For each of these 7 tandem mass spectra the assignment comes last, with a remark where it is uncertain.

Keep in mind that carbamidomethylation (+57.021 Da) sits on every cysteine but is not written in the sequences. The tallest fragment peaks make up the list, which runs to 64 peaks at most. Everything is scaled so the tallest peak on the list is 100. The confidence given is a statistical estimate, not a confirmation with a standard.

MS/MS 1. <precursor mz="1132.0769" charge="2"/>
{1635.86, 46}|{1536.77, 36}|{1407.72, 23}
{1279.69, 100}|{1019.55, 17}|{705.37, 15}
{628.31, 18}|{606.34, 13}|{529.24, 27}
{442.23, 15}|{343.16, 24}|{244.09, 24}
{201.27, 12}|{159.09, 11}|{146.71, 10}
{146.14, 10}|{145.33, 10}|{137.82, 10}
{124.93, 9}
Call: WVDQVVEGAPYVTTLETLDK (fairly high)
Observed mass: 2262.139 Da
Fragment annotation:
1019.55,y9
1279.69,y11
1407.72,y13
1536.77,y14
1635.86,y15
529.24,b4
628.31,b5
244.09,int. DQ
343.16,int. VDQ
442.23,int. VDQV
159.09,imm. W

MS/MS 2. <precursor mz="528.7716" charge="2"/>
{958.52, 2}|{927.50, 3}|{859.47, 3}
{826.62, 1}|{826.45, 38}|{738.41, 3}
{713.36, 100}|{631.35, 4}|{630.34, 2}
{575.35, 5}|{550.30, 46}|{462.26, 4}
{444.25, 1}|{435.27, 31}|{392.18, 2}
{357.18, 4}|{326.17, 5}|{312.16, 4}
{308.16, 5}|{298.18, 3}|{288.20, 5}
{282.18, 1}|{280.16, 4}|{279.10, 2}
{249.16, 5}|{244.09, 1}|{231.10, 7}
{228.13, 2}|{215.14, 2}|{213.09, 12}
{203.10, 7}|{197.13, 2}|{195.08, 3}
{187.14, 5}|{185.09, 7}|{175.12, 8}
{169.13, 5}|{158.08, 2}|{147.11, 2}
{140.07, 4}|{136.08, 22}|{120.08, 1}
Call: ETIYDFLR (high)
Observed mass: 1055.529 Da
Fragment annotation:
175.12,y1
288.20,y2
435.27,y3
550.30,y4
713.36,y5
357.18,y5 2+
826.45,y6
927.50,y7
231.10,b2
213.09,b2-H2O
326.17,b3-H2O
203.10,a2
187.14,int. TI-CO
197.13,int. TI-H2O
215.14,int. TI
279.10,int. YD
392.18,int. IYD
120.08,imm. F
136.08,imm. Y

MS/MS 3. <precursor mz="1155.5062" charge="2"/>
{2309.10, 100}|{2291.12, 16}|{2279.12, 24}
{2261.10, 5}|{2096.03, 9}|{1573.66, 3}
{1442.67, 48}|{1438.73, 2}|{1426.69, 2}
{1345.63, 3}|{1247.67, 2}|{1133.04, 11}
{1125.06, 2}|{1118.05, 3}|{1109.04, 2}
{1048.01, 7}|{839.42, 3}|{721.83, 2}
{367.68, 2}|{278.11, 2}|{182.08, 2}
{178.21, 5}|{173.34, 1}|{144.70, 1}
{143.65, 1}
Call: NYTETQMPPYMDIAYTSER (low)
Observed mass: 2308.998 Da
Fragment annotation:
839.42,y7
1442.67,y12
721.83,y12 2+
278.11,b2

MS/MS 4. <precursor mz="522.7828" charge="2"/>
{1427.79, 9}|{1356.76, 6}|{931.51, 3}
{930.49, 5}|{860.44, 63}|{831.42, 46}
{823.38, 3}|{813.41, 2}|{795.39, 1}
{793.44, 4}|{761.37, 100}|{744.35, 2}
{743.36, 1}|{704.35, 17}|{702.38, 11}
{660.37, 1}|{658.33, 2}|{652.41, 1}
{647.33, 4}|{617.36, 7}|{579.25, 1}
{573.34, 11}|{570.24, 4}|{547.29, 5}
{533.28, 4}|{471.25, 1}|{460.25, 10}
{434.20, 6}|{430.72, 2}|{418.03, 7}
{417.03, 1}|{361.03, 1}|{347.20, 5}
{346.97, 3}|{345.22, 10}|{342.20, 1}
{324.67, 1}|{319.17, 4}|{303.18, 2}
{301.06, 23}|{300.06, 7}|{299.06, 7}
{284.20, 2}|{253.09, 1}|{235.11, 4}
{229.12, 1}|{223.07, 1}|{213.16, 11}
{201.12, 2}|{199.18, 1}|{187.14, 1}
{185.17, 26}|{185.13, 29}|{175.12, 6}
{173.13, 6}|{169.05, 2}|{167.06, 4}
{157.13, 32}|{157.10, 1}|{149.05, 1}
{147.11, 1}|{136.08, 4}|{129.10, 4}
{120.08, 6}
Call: ALVGGNWTAR (high)
Observed mass: 1043.551 Da
Fragment annotation:
175.12,y1
347.20,y3
533.28,y4
647.33,y5
704.35,y6
761.37,y7
860.44,y8
430.72,y8 2+
185.13,b2
284.20,b3
743.36,y7-H2O
744.35,y7-NH3
157.13,a2
129.10,int. VG-CO
157.10,int. VG
185.17,int. LV-CO
213.16,int. LV

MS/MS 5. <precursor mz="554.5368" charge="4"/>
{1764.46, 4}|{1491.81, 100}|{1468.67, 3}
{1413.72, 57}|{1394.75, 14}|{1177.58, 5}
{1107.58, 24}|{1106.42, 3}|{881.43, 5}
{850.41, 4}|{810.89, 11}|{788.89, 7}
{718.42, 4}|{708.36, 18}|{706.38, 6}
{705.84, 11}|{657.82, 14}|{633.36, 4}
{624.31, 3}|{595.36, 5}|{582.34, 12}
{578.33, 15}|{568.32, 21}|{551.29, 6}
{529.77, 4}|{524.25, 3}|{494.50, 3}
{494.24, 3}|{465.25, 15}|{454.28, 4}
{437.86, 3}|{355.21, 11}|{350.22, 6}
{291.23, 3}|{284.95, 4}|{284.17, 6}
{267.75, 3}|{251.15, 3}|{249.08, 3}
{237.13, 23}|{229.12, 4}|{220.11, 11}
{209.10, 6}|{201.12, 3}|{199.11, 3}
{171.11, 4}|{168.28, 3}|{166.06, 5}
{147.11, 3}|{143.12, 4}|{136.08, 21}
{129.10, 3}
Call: VHLDIQVGEHAVDYANVAHK (high)
Observed mass: 2214.118 Da
Fragment annotation:
147.11,y1
284.17,y2
355.21,y3
454.28,y4
568.32,y5
705.84,y13 2+
529.77,y19 4+
237.13,b2
350.22,b3
465.25,b4
578.33,b5
706.38,b6
1413.72,b13
788.89,b14 2+
881.43,b16 2+
129.10,y1-H2O
551.29,y5-NH3
810.89,y15-NH3 2+
143.12,int. AV-CO
171.11,int. AV
201.12,int. LD-CO
209.10,int. HA
229.12,int. LD
251.15,int. HL
136.08,imm. Y

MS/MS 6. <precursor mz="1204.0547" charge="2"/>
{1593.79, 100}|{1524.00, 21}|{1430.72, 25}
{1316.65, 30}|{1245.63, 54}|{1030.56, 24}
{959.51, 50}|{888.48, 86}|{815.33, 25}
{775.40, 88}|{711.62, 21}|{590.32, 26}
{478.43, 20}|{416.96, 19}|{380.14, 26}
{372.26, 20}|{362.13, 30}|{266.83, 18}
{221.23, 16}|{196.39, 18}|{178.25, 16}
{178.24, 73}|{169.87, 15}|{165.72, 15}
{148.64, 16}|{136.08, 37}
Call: DTYYDGVYNASQAALGGAGGTLDK (fairly high)
Observed mass: 2406.095 Da
Fragment annotation:
590.32,y6
775.40,y9
888.48,y10
959.51,y11
1030.56,y12
1245.63,y14
1316.65,y15
1430.72,y16
1593.79,y17
380.14,b3
362.13,b3-H2O
136.08,imm. Y

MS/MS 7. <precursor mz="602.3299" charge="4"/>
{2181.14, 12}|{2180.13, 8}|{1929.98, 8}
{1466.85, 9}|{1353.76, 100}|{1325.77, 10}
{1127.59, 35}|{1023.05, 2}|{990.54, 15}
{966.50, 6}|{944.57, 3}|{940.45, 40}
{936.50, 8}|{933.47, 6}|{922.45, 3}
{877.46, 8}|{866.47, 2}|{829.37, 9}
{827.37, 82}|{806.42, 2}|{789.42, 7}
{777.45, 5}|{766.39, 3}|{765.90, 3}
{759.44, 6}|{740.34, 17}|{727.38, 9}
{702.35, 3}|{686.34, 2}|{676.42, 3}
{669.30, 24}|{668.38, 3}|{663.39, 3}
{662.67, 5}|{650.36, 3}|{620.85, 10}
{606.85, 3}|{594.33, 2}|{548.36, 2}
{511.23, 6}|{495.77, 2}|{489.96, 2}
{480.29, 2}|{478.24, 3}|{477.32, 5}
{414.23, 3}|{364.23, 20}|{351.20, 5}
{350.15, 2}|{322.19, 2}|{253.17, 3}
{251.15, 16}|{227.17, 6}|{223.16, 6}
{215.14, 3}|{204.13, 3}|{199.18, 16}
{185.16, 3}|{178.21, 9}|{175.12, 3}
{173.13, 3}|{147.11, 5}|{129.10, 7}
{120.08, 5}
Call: ILHLAQTVKPDHLISAGTCFGK (high)
Observed mass: 2405.290 Da
Fragment annotation:
147.11,y1
204.13,y2
351.20,y3
511.23,y4
669.30,y6
740.34,y7
827.37,y8
940.45,y9
765.90,y14 2+
1929.98,y18
2180.13,y20
727.38,y20 3+
227.17,b2
364.23,b3
477.32,b4
548.36,b5
676.42,b6
777.45,b7
1353.76,b12
1466.85,b13
129.10,y1-H2O
922.45,y9-H2O
806.42,y15-H2O 2+
759.44,b7-H2O
668.38,b12-H2O 2+
199.18,a2
1325.77,a12
223.16,int. LH-CO
251.15,int. LH
322.19,int. HLA
350.15,int. PDH
414.23,int. LAQT
478.24,int. KPDH
120.08,imm. F
2181.14,y20 isotope

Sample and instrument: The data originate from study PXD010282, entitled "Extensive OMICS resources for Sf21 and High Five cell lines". Organisms in this study: Spodoptera frugiperda and Trichoplusia ni. The peptides come from proteins digested with trypsin. Processing: isotope clusters collapsed and converted to charge 1; other peaks left as measured.